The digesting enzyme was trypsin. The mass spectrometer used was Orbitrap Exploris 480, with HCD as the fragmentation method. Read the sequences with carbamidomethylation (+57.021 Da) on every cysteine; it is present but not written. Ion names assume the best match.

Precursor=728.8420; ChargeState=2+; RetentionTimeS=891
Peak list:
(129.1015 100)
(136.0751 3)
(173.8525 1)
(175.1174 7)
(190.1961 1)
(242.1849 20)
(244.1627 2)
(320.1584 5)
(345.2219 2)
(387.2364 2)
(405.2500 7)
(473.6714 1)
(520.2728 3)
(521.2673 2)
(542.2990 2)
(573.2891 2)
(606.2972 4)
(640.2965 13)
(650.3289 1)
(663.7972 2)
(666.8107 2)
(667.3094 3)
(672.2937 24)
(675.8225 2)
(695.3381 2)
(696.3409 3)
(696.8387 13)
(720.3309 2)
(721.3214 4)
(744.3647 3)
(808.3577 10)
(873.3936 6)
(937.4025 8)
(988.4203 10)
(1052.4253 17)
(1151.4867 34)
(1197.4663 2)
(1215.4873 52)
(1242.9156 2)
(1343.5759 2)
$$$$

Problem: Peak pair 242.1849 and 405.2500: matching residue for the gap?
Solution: Gap 163.0651: tyrosine (Y), residue mass 163.0633.

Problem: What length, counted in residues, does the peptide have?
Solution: It has 12 residues.

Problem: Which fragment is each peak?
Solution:
mz,ion
175.1174,y(1) +R
345.2219,y(3) +AV
606.2972,y(5) +NM(+15.99)
721.3214,y(6) +D
808.3577,y(7) +S
937.4025,y(8) +E
1052.4253,y(9) +D
1215.4873,y(10) +Y
1343.5759,y(11) +K
672.2937,y(11)++
242.1849,b(2) +IK
405.2500,b(3) +Y
520.2728,b(4) +D
542.2990,y(5)-CH4SO
988.4203,y(9)-CH4SO
1151.4867,y(10)-CH4SO
1197.4663,y(10)-H2O
640.2965,y(11)-CH4SO++
387.2364,b(3)-H2O
696.8387,prec-CH4SO++
720.3309,prec-NH3++
136.0751,imm. Y

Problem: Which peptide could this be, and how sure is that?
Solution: IKYDESDNM(+15.99)AVR
Estimated probability: 99%

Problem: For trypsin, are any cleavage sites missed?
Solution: The enzyme failed to cut after K2, giving a count of 1.